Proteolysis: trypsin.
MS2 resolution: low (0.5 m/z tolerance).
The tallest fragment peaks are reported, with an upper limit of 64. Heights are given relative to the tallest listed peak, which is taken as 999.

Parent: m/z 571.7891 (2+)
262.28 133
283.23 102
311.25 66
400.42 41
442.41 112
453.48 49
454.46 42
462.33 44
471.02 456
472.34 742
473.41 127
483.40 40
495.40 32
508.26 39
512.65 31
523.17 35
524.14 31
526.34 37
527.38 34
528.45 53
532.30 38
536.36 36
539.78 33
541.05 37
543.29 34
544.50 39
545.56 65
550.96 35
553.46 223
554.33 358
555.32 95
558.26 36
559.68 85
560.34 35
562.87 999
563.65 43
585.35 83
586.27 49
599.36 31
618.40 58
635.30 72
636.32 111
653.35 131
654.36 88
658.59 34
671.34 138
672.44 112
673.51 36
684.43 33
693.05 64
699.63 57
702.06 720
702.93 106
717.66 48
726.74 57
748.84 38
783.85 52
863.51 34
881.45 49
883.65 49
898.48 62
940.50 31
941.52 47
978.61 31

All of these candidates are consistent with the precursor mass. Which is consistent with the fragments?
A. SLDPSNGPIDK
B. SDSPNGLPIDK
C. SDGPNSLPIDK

C
Matched b and y fragment ions: 5 for A, 9 for B and 12 for C.

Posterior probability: 99%
Labelled peaks: y2 262.28; y4 472.34; y5 585.35; y6 672.44; y8++ 442.41; y9 940.50; y9++ 471.02; b6 558.26; b7 671.34; b9 881.45; b7-H2O 653.35; b9-H2O 863.51; p-H2O++ 562.87; y4 iso1 473.41; y6 iso1 673.51